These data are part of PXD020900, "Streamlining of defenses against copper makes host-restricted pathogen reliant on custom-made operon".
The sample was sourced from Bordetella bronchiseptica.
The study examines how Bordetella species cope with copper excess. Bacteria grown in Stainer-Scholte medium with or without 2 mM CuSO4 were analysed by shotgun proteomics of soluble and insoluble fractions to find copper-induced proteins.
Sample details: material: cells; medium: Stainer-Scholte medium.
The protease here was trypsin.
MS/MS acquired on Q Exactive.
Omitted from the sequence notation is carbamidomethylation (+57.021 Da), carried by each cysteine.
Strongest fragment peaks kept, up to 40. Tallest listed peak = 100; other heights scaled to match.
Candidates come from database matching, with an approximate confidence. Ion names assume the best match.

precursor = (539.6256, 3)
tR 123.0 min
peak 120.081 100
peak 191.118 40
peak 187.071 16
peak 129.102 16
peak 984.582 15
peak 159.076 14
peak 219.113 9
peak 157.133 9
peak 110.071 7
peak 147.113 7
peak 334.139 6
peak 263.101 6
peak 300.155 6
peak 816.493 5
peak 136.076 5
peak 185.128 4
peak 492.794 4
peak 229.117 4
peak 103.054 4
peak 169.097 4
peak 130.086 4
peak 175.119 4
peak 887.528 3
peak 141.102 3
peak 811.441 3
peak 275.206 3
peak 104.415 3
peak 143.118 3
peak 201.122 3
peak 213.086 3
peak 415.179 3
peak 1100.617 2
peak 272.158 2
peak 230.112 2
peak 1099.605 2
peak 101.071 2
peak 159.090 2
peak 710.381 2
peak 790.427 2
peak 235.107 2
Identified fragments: 101.071 = Q immonium, 120.081 = F immonium, 129.102 = y1-H2O, 130.086 = y1-NH3, 141.102 = internal-PA-CO, 147.113 = y1, 157.133 = internal-AL-CO, 159.076 = internal-DA-CO, 169.097 = internal-PA, 185.128 = internal-AL, 187.071 = internal-DA, 191.118 = a2, 201.122 = internal-LD-CO, 213.086 = internal-DP, 219.113 = b2, 229.117 = internal-LD, 230.112 = internal-TQ, 235.107 = internal-FD-CO, 263.101 = internal-FD, 275.206 = y2, 300.155 = internal-DAL, 334.139 = b3, 415.179 = internal-DALD, 492.794 = y9++, 816.493 = y7, 887.528 = y8, 984.582 = y9, 1099.605 = y10, 1100.617 = y10 isotope
Proposed peptide: AFDALDPATQQALKK
Match confidence: near certain
Mods: none | Molecular formula: C72H117N19O23 | Intensity explained: 89% | Cleavages seen: 8 of 14 | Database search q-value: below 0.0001 | Species: Bordetella bronchiseptica